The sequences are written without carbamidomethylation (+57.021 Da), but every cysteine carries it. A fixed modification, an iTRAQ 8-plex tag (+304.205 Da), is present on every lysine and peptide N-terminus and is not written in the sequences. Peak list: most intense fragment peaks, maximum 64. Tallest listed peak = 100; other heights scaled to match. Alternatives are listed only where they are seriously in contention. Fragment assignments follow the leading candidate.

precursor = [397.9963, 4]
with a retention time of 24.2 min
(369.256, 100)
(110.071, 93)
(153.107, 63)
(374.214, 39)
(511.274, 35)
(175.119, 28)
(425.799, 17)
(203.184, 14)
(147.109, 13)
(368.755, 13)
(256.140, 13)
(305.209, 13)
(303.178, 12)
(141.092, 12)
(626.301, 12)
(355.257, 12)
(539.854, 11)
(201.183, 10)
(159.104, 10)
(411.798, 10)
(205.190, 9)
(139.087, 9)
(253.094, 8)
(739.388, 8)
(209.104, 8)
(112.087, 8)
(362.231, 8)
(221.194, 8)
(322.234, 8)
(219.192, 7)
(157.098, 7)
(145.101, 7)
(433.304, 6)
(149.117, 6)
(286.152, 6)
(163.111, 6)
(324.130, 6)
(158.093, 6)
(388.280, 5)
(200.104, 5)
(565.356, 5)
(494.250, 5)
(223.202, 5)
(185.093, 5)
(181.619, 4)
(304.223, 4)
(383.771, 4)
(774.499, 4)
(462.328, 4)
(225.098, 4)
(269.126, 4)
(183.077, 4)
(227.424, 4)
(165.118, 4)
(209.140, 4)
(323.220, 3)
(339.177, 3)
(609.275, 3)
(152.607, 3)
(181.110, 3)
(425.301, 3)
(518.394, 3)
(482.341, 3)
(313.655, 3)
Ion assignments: y1+ +R at 175.119 | y2+ +Q at 303.178 | y3+ +A at 374.214 | y4+ +H at 511.274 | y4++ at 256.140 | y5+ +D at 626.301 | y5++ at 313.655 | y6+ +L at 739.388 | b1++ +K at 369.256 | b2++ +I at 425.799 | b3++ +L at 482.341 | b4++ +D at 539.854 | y1-NH3+ at 158.093 | y2-NH3+ at 286.152 | y4-NH3+ at 494.250 | y5-NH3+ at 609.275 | internal-HA-CO at 181.110 | internal-AQ at 200.104 | internal-HA at 209.104 | internal-DH-CO at 225.098 | internal-DH at 253.094 | internal-DHA at 324.130 | immonium H at 110.071 | immonium R-NH3 at 112.087
Best match: KILDHAQR [firm]
Mods: only the fixed ones | Bond coverage: 7 of 7 | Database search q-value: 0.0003 | Observed mass: 1587.956 Da | Residues whose order the peaks leave open: none

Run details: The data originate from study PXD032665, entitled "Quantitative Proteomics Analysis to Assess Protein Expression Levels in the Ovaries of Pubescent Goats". organism=Capra hircus. Conditions of this sample: strain: Anhui white goat; material: ovary; itraq mix: prepubertal and pubertal ovaries. The digestion used trypsin. Data were collected on Q Exactive HF.